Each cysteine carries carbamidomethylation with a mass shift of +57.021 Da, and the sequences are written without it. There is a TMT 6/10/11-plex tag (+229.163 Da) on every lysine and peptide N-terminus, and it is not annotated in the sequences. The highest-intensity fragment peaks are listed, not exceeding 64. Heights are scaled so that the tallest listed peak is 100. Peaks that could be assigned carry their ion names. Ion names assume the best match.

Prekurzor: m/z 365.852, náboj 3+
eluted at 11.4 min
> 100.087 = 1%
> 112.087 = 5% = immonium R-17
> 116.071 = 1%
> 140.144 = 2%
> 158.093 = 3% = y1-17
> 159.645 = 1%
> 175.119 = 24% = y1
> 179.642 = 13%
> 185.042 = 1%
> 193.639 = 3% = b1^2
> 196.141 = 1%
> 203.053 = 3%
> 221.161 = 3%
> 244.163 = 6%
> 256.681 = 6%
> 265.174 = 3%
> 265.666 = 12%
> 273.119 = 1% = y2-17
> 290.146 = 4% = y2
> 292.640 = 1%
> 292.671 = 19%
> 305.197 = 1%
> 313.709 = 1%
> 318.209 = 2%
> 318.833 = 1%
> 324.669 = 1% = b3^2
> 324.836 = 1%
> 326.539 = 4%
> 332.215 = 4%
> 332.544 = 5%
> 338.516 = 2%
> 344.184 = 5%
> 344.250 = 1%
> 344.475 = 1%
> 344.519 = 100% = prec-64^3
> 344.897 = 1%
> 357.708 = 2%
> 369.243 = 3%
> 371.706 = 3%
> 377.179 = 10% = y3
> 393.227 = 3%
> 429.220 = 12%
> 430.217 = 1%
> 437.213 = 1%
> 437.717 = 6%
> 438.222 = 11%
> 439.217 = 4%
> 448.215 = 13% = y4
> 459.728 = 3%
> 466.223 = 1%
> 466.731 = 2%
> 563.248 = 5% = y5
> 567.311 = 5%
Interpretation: RM(+15.99)DASDR
Certainty: secure, 99%
Alternatives: -
Mods: oxidation on M2
Chemical formula: C39[13C]4H75N14[15N]O16S
Calculated monoisotopic mass: 1094.5341 Da
Explained intensity: 52%
Backbone bonds with an ion: 6 of 6
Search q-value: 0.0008
Source protein: Aldehyde dehydrogenase, mitochondrial (Aldh2, P47738)
Organism: Mus musculus
Observed mass: 1094.534 Da

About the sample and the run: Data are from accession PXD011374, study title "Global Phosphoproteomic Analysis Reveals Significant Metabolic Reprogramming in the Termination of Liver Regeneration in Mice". The sample originates from Mus musculus. Sample conditions: material: liver; extract: phosphopeptides (IMAC enrichment). Digest: trypsin. Acquisition: HCD on Q Exactive Plus.